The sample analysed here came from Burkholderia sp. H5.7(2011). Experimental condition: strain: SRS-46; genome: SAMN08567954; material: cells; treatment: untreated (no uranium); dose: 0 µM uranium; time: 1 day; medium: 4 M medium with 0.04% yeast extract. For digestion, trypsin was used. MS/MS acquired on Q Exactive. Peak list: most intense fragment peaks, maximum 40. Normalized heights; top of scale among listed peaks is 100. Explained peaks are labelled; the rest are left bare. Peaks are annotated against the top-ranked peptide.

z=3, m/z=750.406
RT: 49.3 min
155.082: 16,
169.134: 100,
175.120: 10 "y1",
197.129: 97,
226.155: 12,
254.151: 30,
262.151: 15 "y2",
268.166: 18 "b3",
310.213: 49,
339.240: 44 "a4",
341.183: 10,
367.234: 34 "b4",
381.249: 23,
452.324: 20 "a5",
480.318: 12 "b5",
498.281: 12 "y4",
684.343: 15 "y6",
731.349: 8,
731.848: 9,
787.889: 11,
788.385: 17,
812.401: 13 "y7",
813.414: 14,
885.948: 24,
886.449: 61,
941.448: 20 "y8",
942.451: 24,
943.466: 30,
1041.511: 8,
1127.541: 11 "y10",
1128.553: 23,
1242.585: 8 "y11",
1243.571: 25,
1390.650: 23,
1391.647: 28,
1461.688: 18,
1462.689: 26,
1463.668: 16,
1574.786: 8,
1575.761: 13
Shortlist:
1. LGPVIPVLAFDSVEQGEHVSR (99%)
PTMs: none
Formula: C101H161N27O31
Bonds covered: 11 of 20
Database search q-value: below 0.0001
Order not shown by the fragments: L1-P3, P6-F10, S12-V13, G16-E17, H18-V19